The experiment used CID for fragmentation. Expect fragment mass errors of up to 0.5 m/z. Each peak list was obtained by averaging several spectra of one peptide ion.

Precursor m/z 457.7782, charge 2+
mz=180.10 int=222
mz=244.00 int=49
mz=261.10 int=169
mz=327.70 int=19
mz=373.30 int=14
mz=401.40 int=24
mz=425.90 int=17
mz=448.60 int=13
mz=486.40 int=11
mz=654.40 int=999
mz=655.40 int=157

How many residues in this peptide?
The peptide has 8 residues.

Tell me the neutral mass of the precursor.
Mass (neutral) 913.542 Da, computed as (m/z − 1.00728) × 2.

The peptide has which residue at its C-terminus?
R = arginine.

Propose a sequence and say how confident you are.
IM[+15.9949]PAIVVR
Match probability: 0.99
Lower-ranked matches: nothing close

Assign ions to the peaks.
  373.30 y(3)
  654.40 y(6)
  261.10 b(2)
  655.40 y(6) M+1

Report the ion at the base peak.
The ion observed at m/z 654.40 is y(6). It represents the last 6 residues (PAIVVR), charge 1+.

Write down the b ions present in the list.
b2.

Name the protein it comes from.
Large ribosomal subunit protein uL14A (rpl2301, P0CT60), residues 75 to 82; number of other genes with the same peptide: 1.

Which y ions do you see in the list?
y3 and y6.